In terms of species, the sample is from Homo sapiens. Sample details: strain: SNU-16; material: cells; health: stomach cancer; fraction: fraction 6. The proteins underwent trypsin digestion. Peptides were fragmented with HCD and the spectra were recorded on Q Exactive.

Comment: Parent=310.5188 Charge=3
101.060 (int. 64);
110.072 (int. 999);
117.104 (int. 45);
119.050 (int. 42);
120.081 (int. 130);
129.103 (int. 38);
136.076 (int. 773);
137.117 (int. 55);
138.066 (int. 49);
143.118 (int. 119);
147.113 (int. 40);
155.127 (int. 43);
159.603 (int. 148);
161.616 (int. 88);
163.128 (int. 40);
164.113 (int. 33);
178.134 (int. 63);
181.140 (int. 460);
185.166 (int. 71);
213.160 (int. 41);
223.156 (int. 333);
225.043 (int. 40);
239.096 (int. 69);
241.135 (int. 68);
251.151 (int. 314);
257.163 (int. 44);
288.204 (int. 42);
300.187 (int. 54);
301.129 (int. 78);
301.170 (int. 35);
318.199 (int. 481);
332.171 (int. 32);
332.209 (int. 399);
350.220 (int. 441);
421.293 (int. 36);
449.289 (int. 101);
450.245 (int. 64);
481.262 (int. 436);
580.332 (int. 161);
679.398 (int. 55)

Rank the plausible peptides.
HIVVYHR(+6) (0.99)

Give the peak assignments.
110.07 imm(H)
136.08 imm(Y)
159.60 y2++
163.13 y1-H2O+
164.11 y1-NH3+
181.14 y1+
185.17 internal IV-CO
213.16 internal IV
223.16 a2+
241.14 y3++
251.15 b2+
300.19 y2-H2O+
301.13 internal YH
301.17 y2-NH3+
318.20 y2+
332.21 b3-H2O+
350.22 b3+
421.29 a4+
449.29 b4+
481.26 y3+
580.33 y4+
679.40 y5+

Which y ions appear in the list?
y1, y2, y3, y4 and y5.

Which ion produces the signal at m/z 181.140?
The annotation at m/z 181.140 is y1+, which stands for the last residue (R), charge 1+.

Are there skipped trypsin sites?
It has none.

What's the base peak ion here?
The peak at m/z 110.072 comes from imm(H), that is, the immonium ion of histidine.